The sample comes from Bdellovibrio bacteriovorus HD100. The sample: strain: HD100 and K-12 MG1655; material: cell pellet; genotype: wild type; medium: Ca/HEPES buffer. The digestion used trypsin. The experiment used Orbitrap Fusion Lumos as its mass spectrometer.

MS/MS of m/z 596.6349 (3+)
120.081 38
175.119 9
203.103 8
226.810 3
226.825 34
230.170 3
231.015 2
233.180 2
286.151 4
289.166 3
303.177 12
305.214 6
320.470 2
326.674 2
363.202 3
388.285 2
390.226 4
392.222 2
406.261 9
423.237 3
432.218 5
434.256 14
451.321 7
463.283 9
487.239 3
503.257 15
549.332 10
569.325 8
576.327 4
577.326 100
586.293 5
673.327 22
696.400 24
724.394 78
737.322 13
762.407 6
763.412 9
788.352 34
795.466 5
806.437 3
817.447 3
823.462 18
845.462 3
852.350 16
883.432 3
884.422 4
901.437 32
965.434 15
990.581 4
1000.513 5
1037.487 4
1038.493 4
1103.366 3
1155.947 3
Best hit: [TMTpro]-TGNFVIDSM[Oxidation]AEQR
Probability correct: 99%
Runners-up: none found
Modified residues: a TMTpro tag on the N-terminus and oxidation on M9
Monoisotopic mass: 1786.8844 Da
Share of listed intensity explained: 75%
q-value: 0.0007
Protein match: CTP synthase (pyrG, Q6MPP0)
Taxon: Bdellovibrio bacteriovorus
Observed mass: 1786.883 Da
Residues the ladder does not order: S8-M9
Matched peaks:
120.081	F immonium
175.119	y1+
286.151	y2-NH3+
303.177	y2+
305.214	whole tag
406.261	b1+
432.218	y3+
463.283	b2+
503.257	y4+
549.332	a3+
577.326	b3+
586.293	y5-CH4SO+
673.327	y6-CH4SO+
696.400	a4+
724.394	b4+
737.322	y6+
788.352	y7-CH4SO+
795.466	a5+
806.437	b5-NH3+
823.462	b5+
852.350	y7+
901.437	y8-CH4SO+
965.434	y8+